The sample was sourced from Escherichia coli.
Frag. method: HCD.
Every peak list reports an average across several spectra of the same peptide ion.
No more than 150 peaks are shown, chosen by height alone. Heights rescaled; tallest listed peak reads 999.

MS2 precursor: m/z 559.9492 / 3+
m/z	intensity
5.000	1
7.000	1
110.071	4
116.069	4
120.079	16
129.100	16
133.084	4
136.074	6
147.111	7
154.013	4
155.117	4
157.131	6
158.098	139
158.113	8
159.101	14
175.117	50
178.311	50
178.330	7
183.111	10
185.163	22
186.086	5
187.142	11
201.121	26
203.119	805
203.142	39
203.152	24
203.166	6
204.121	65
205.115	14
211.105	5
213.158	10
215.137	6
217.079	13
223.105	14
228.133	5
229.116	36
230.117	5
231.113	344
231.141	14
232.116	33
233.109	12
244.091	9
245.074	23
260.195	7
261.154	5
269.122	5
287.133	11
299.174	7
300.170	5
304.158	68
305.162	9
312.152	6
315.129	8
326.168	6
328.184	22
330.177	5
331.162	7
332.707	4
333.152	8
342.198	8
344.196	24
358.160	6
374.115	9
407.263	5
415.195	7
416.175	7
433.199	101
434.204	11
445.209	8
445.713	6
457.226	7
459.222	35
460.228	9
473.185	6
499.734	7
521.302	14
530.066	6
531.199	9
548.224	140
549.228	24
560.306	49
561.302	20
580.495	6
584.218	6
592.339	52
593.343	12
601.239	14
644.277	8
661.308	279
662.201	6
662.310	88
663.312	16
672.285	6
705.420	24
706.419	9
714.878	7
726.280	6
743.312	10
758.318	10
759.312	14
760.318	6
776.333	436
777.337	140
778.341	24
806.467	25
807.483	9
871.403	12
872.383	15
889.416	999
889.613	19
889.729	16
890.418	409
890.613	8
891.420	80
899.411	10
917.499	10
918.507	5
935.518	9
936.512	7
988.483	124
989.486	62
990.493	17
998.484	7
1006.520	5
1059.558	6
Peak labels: 147.111 = y1, 260.195 = y2, 407.263 = y3, 521.302 = y4, 261.154 = y4++, 592.339 = y5, 705.420 = y6, 806.467 = y7, 245.074 = b2, 358.160 = b3, 601.239 = b5, 743.312 = b7, 129.100 = y1-H2O, 917.499 = y8-H2O, 584.218 = b5-NH3, 726.280 = b7-NH3, 217.079 = a2, 120.079 = imm F, 593.343 = y5 iso1, 706.419 = y6 iso1, 807.483 = y7 iso1, 918.507 = y8-H2O iso1
Proposed sequence: N[Deamidated]ELNEAAETLANFLK - fairly confident; or NELN[Deamidated]EAAETLANFLK - doubtful
The doubt is over which residue is modified.
Molecular formula: C73H116N18O27; Calculated monoisotopic mass: 1676.8257 Da; Bonds covered: 11 of 14; Taxon: Escherichia coli; Residues the ladder does not order: N1-E2, N4-E5